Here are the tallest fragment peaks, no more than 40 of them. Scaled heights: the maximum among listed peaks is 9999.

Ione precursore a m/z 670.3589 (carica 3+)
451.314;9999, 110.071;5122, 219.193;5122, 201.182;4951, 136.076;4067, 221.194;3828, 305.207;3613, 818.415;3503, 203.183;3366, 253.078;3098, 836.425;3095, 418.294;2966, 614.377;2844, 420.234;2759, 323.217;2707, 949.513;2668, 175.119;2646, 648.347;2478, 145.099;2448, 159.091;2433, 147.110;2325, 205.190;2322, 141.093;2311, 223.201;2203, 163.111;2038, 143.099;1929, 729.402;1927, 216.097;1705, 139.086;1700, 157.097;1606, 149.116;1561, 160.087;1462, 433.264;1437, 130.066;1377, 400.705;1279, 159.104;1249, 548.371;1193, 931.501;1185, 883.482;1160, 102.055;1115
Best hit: [+304.2054]-DLDSTILAM[+15.9949]DYK[+304.2054], probability 99%
Mods: an iTRAQ 8-plex tag on the N-terminus, oxidation on M9 and an iTRAQ 8-plex tag on K12 | Elemental formula: C74[13C]14H145N19[15N]2O29S | Monoisotopic mass: 2008.0648 Da | Error: -4.9 ppm | Explained intensity: 33% | Backbone bonds with an ion: 7 of 11 | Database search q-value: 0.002 | Observed mass: 2008.055 Da
What each peak is:
451.314	y_1
136.076	imm(Y)
818.415	b_5-H2O
836.425	b_5
614.377	y_2
420.234	b_1
949.513	b_6
648.347	b_3
729.402	y_3
931.501	b_6-H2O
883.482	y_5-CH4SO

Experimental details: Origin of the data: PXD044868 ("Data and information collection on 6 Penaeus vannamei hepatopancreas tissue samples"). Origin (species): Penaeus vannamei. Sample conditions: material: hepatopancreas; treatment: white spot syndrome virus infection; time: 12 h post infection. Cleaved with trypsin. MS/MS acquired on Q Exactive HF.